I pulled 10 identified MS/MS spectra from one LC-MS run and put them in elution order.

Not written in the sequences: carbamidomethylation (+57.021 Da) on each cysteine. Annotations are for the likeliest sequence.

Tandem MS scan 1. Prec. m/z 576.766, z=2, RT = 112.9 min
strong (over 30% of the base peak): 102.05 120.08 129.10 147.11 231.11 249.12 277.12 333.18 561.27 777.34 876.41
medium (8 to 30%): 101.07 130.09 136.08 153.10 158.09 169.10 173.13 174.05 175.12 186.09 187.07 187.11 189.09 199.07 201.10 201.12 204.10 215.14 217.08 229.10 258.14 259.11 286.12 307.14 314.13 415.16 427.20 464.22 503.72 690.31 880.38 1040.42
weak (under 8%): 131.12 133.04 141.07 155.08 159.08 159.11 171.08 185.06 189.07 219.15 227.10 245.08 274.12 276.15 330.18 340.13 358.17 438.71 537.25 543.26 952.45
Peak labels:
- a1+, 102.05
- immonium F, 120.08
- y1-H2O+, 129.10
- y1-NH3+, 130.09
- y1+, 147.11
- internal GE-CO, 159.08
- internal VS-CO, 159.11
- internal VS-H2O, 169.10
- internal GE, 187.07
- internal VS, 187.11
- internal MG, 189.07
- internal SE-CO, 189.09
- internal SE-H2O, 199.07
- internal PM-CO, 201.10
- internal SE, 217.08
- internal EP, 227.10
- internal PM, 229.10
- a2+, 249.12
- y2-H2O+, 258.14
- b2-H2O+, 259.11
- y2+, 276.15
- b2+, 277.12
- internal PMG, 286.12
- internal SEP, 314.13
- y3+, 333.18
- b3-H2O+, 358.17
- internal EPMG, 415.16
- y8++, 438.71
- y4+, 464.22
- y9-NH3++, 503.72
- y5-H2O+, 543.26
- y5+, 561.27
- y6+, 690.31
- y7+, 777.34
- y8+, 876.41
Candidate: EFVSEPMGEK (99%)
Modifications: none | Backbone bonds with an ion: 8 of 9 | Measured neutral mass: 1151.517 Da

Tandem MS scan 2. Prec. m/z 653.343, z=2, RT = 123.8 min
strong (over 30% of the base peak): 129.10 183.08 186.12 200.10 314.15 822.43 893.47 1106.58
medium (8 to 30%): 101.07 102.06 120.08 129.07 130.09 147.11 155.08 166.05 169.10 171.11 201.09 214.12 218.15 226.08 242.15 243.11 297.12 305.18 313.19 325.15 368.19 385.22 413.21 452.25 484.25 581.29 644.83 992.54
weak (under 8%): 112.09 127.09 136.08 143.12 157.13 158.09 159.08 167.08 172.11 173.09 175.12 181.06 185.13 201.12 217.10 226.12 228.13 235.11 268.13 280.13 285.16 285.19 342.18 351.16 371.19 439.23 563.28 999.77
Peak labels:
- immonium Q, 101.07
- immonium E, 102.06
- immonium F, 120.08
- internal AG, 129.07
- y1-H2O+, 129.10
- y1-NH3+, 130.09
- internal VA-CO, 143.12
- y1+, 147.11
- internal LA-CO, 157.13
- internal SA, 159.08
- internal VA, 171.11
- a2+, 172.11
- internal AE-CO, 173.09
- b2-NH3+, 183.08
- internal LA, 185.13
- internal NV-CO, 186.12
- b2+, 200.10
- internal AE, 201.09
- y2-NH3+, 201.12
- internal NV, 214.12
- internal FS-H2O, 217.10
- y2+, 218.15
- internal VAG, 228.13
- internal FS, 235.11
- internal AGL, 242.15
- internal QN, 243.11
- internal NVA, 285.16
- b3-NH3+, 297.12
- y3+, 305.18
- internal AGLA, 313.19
- b3+, 314.15
- internal QNV, 342.18
- internal GLAE, 371.19
- a4+, 385.22
- b4+, 413.21
- y4+, 452.25
- b5+, 484.25
- y5-H2O+, 563.28
- y5+, 581.29
- precursor-NH3++, 644.83
- y8+, 822.43
- y9+, 893.47
- y10+, 992.54
- y11+, 1106.58
Candidate: AQNVAGLAEFSAK (99%)
Modifications: none | Backbone bonds with an ion: 9 of 12 | Measured neutral mass: 1304.671 Da

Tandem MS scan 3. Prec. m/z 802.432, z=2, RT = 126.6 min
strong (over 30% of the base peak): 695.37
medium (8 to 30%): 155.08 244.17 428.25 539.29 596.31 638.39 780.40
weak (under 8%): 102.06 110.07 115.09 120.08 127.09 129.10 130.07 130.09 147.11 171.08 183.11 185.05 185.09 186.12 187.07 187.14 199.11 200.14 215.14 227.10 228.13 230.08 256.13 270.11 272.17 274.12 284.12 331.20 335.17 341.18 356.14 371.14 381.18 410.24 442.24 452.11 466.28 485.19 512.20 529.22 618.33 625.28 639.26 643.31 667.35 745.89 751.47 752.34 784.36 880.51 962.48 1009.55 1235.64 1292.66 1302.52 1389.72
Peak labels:
- immonium E, 102.06
- internal PG-CO, 127.09
- y1-H2O+, 129.10
- y1-NH3+, 130.09
- y1+, 147.11
- internal PG, 155.08
- internal PS, 185.09
- a2+, 187.14
- internal TP, 199.11
- b2+, 215.14
- internal PE, 227.10
- y2+, 244.17
- internal TPG, 256.13
- internal GPE, 284.12
- y3+, 331.20
- internal PEE, 356.14
- internal PGPE, 381.18
- y4-H2O+, 410.24
- y4+, 428.25
- internal PEEE, 485.19
- y11++, 618.33
- y6+, 638.39
- internal PGPEEE, 639.26
- y13++, 695.37
- y14++, 745.89
- y7+, 751.47
- y8+, 880.51
- y9+, 1009.55
- y11+, 1235.64
- y12+, 1292.66
- y13+, 1389.72
Candidate: ITPGPEEEIPIPSPK (99%)
Modifications: none | Backbone bonds with an ion: 12 of 14 | Measured neutral mass: 1602.849 Da

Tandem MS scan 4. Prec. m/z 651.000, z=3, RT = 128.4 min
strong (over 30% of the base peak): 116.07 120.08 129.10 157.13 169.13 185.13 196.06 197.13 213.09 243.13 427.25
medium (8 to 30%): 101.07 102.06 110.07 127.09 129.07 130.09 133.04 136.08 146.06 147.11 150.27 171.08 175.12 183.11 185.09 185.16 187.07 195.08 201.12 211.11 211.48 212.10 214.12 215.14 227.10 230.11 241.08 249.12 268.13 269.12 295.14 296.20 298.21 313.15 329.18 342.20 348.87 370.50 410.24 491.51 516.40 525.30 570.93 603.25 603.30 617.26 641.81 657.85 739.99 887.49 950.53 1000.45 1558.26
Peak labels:
- immonium E, 102.06
- y1+, 116.07
- immonium C(cam), 133.04
- a2+, 157.13
- b2+, 185.13
- y2-H2O+, 212.10
- y2-NH3+, 213.09
- y2+, 230.11
- internal PNT-H2O, 295.14
- internal PVV, 296.20
- b3+, 298.21
- internal PNT, 313.15
- y3+, 329.18
- internal LEV, 342.20
- y4-H2O+, 410.24
- b4+, 427.25
- y5+, 525.30
Candidate: AILEVCDPNTALEPVVNP (90%)
Modifications: only the fixed ones | Backbone bonds with an ion: 7 of 17 | Measured neutral mass: 1949.978 Da

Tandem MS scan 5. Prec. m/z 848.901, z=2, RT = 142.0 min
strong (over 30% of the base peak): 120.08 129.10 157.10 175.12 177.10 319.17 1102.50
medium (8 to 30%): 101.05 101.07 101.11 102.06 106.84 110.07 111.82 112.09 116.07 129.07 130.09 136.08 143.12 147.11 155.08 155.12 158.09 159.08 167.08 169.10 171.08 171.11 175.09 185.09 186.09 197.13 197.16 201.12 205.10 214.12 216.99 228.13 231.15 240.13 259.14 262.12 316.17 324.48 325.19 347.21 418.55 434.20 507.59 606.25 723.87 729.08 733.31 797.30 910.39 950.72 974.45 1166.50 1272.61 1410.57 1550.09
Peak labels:
- immonium R-NH3, 112.09
- immonium F, 120.08
- a2+, 129.10
- b2+, 157.10
- y1-NH3+, 158.09
- y1+, 175.12
- internal GAG, 186.09
- b3+, 214.12
- internal GLG, 228.13
- internal GFG, 262.12
- y3+, 319.17
- y4+, 434.20
- y7-CH4SO+, 733.31
- y7+, 797.30
- y8+, 910.39
- y10-CH4SO+, 974.45
- y12-CH4SO+, 1102.50
- y12+, 1166.50
- y14-CH4SO+, 1272.61
Candidate: GVGFGLGAGALTM[+15.9949]DDGSR (90%)
Modifications: oxidation on M13 | Backbone bonds with an ion: 8 of 17 | Measured neutral mass: 1695.787 Da

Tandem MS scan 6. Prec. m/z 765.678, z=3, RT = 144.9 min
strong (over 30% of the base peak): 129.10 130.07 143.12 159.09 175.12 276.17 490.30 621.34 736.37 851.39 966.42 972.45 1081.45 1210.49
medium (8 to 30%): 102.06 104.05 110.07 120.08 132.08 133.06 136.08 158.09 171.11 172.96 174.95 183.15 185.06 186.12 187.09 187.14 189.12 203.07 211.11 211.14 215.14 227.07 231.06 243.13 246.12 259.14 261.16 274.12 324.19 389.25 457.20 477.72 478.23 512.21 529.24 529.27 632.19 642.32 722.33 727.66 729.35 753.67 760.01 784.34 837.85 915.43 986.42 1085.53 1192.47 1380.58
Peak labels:
- immonium E, 102.06
- immonium M, 104.05
- internal GL-CO, 143.12
- y1-NH3+, 158.09
- immonium W, 159.09
- internal GL, 171.11
- y1+, 175.12
- b2+, 186.12
- internal TL-CO, 187.14
- internal DD-CO, 203.07
- internal TL, 215.14
- internal DD, 231.06
- internal LE, 243.13
- internal SW-CO, 246.12
- y2-NH3+, 259.14
- internal SW, 274.12
- y2+, 276.17
- y3+, 389.25
- b10-H2O++, 477.72
- b10-H2O++ M+1, 478.23
- y4+, 490.30
- b6-NH3+, 512.21
- b6+, 529.24
- y5+, 621.34
- b7+, 642.32
- b8+, 729.35
- y6+, 736.37
- precursor-NH3+++, 760.01
- b16++, 837.85
- y7+, 851.39
- b9+, 915.43
- y8+, 966.42
- b10+, 972.45
- y9+, 1081.45
- b11+, 1085.53
- y10-H2O+, 1192.47
- y10+, 1210.49
- y12+, 1380.58
Candidate: GKGDGNISWGLEDDDDMTLTR (99%)
Modifications: none | Backbone bonds with an ion: 16 of 20 | Measured neutral mass: 2294.012 Da

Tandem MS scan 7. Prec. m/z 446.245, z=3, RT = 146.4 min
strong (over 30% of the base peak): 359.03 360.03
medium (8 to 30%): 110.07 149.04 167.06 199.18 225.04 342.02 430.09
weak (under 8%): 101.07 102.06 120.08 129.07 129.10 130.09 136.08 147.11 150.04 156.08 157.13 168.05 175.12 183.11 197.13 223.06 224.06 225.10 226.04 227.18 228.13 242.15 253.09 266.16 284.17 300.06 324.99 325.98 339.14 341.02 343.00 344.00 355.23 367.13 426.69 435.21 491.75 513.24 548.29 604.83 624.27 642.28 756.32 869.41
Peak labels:
- a2+, 101.07
- immonium E, 102.06
- immonium H, 110.07
- b2+, 129.07
- y1-H2O+, 129.10
- y1-NH3+, 130.09
- y1+, 147.11
- b3+, 242.15
- y2-H2O+, 266.16
- y2+, 284.17
- b4+, 355.23
- y8-NH3++, 426.69
- y8++, 435.21
- y9++, 491.75
- y5+, 513.24
- y10++, 548.29
- y11++, 604.83
- y6-H2O+, 624.27
- y6+, 642.28
- y7+, 756.32
- y8+, 869.41
Candidate: GALLILNEGGDHK (99%)
Modifications: none | Backbone bonds with an ion: 9 of 12 | Measured neutral mass: 1335.713 Da

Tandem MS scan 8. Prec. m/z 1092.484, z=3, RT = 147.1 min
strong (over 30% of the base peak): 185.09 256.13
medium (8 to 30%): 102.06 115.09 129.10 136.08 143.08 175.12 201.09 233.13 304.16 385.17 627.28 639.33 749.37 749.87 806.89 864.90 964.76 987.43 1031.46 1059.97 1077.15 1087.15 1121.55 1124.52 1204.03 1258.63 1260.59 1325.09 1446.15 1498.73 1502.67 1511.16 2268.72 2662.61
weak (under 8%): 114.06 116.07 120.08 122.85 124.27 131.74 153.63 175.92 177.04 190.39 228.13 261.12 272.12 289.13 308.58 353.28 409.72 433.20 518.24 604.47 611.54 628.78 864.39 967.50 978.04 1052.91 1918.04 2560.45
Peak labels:
- immonium E, 102.06
- b1+, 114.06
- internal AA-CO, 115.09
- immonium F, 120.08
- immonium Y, 136.08
- internal AA, 143.08
- y1+, 175.12
- b2+, 185.09
- internal AE, 201.09
- a3+, 228.13
- internal YP-CO, 233.13
- b3+, 256.13
- internal YP, 261.12
- internal AAE, 272.12
- internal CK, 289.13
- y2+, 304.16
- b4+, 385.17
- y3+, 433.20
- b7+, 627.28
- y10++, 639.33
- y12++, 749.37
- y12++ M+1, 749.87
- y13++, 806.89
- y14++, 864.39
- y17++, 1059.97
- y19++, 1204.03
- y21++, 1325.09
- y24++, 1446.15
Candidate: [+42.0106]-AAAEGNAELCKFEDDDGYPYLEVSREER (99%)
Modifications: acetylation on the N-terminus | Backbone bonds with an ion: 14 of 27 | Measured neutral mass: 3274.430 Da

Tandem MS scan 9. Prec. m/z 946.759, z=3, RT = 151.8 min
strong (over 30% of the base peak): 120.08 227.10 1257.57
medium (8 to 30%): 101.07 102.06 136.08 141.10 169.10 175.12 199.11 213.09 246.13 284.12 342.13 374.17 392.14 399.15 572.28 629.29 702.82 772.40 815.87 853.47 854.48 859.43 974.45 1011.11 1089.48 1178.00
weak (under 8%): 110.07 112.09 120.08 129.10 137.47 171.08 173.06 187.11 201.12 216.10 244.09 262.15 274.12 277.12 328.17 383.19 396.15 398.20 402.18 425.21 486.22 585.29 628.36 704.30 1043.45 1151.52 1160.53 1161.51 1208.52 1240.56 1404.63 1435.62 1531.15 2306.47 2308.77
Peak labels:
- immonium Q, 101.07
- immonium E, 102.06
- immonium R-NH3, 112.09
- immonium F, 120.08
- immonium Y, 136.08
- internal PA-CO, 141.10
- internal PA, 169.10
- y1+, 175.12
- internal PE-CO, 199.11
- internal SL, 201.12
- internal DP, 213.09
- internal QS, 216.10
- internal PE, 227.10
- a2+, 246.13
- y2+, 262.15
- b2+, 274.12
- internal FE, 277.12
- internal PAD, 284.12
- internal EDP, 342.13
- internal PEF, 374.17
- internal FED, 392.14
- internal PADD, 399.15
- b3+, 402.18
- y3+, 425.21
- y4+, 572.28
- y11++, 629.29
- y12++, 702.82
- b6+, 704.30
- y6+, 772.40
- y14++, 815.87
- y7+, 859.43
- y8+, 974.45
- y9+, 1089.48
- y10+, 1160.53
- b10+, 1208.52
- y11-NH3+, 1240.56
- y11+, 1257.57
- y12+, 1404.63
Candidate: CLQSNTLFEDPEFPADDSSLFYSR (99%)
Modifications: only the fixed ones | Backbone bonds with an ion: 15 of 23 | Measured neutral mass: 2837.255 Da

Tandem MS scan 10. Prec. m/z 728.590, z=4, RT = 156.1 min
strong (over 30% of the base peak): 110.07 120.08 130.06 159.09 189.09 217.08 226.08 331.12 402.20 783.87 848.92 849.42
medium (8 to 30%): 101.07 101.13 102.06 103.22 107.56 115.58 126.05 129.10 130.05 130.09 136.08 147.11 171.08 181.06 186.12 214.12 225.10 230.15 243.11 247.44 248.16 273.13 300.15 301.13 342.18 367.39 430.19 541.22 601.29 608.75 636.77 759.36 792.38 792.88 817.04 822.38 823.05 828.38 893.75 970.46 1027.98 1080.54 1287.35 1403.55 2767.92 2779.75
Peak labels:
- immonium Q, 101.07
- immonium E, 102.06
- immonium H, 110.07
- y2-H2O++, 115.58
- immonium F, 120.08
- y1-H2O+, 129.10
- y1-NH3+, 130.09
- y1+, 147.11
- immonium W, 159.09
- internal NV-CO, 186.12
- a2+, 189.09
- internal NV, 214.12
- b2+, 217.08
- internal HS, 225.10
- y2-H2O+, 230.15
- internal QN, 243.11
- y2+, 248.16
- internal NW-CO, 273.13
- internal NW, 301.13
- b3+, 331.12
- internal NVQ, 342.18
- a4+, 402.20
- b4+, 430.19
- b5-NH3+, 541.22
- y5+, 601.29
- y7+, 759.36
- y14-NH3++, 783.87
- y14++, 792.38
- y14++ M+1, 792.88
- y15++, 848.92
- y15++ M+1, 849.42
- y17++, 970.46
- y10+, 1080.54
Candidate: SENVQNWNNELQNNFAHLSAHSETK (90%)
Modifications: none | Backbone bonds with an ion: 11 of 24 | Measured neutral mass: 2910.331 Da

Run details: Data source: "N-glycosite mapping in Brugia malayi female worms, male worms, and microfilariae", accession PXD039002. The material is from Brugia malayi. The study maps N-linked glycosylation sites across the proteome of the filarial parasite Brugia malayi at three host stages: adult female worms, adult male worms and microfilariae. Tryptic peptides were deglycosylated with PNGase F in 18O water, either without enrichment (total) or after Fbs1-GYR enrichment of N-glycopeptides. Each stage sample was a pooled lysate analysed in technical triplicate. Recorded for this sample: material: whole worms; time: adult male; treatment: PNGase F deglycosylation in 18O water; extract: total tryptic peptides (no enrichment). enzyme=trypsin. Source instrument: Q Exactive.